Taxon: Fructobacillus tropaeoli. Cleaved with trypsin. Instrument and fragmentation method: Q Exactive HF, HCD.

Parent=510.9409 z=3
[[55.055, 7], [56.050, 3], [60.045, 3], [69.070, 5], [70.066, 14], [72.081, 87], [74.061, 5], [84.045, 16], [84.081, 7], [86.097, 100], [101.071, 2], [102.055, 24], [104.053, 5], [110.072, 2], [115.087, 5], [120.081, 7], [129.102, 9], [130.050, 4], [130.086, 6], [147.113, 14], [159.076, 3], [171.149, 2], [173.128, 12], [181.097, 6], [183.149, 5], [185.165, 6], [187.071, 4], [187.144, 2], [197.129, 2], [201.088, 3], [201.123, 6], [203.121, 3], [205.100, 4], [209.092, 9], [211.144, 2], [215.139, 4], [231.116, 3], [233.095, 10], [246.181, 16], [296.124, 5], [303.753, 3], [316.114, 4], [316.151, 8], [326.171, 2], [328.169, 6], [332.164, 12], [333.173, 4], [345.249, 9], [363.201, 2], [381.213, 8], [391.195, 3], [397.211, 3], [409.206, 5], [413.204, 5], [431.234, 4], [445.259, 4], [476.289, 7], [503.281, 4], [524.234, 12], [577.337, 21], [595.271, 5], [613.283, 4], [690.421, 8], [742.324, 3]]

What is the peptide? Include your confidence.
EPSLDAEVITMVVK
ID confidence: 99%

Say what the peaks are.
60.045 is imm. S, 70.066 is imm. P, 72.081 is imm. V, 74.061 is y1^2, 84.045 is imm. E-H2O, 84.081 is imm. K-NH3, 86.097 is imm. L/I, 102.055 is a1, 104.053 is imm. M, 129.102 is y1-H2O, 130.086 is y1-NH3, 147.113 is y1, 159.076 is internal-DA-CO, 173.128 is y3^2, 187.071 is internal-DA, 187.144 is internal-IT-CO, 197.129 is internal-IT-H2O, 201.088 is internal-AE, 201.123 is internal-SL, 203.121 is internal-MV-CO, 205.100 is internal-TM-CO, 209.092 is b2-H2O, 215.139 is internal-IT, 231.116 is internal-MV, 233.095 is internal-TM, 246.181 is y2, 296.124 is b3-H2O, 316.114 is internal-DAE, 316.151 is internal-SLD, 332.164 is internal-TMV, 345.249 is y3, 409.206 is b4-H2O, 413.204 is internal-PSLD, 431.234 is internal-TMVV, 476.289 is y4, 524.234 is b5-H2O, 577.337 is y5, 595.271 is b6-H2O, 613.283 is b6, 690.421 is y6, 742.324 is b7

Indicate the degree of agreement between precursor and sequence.
Calculation gives m/z 510.9410, hence an error of -0.1 ppm.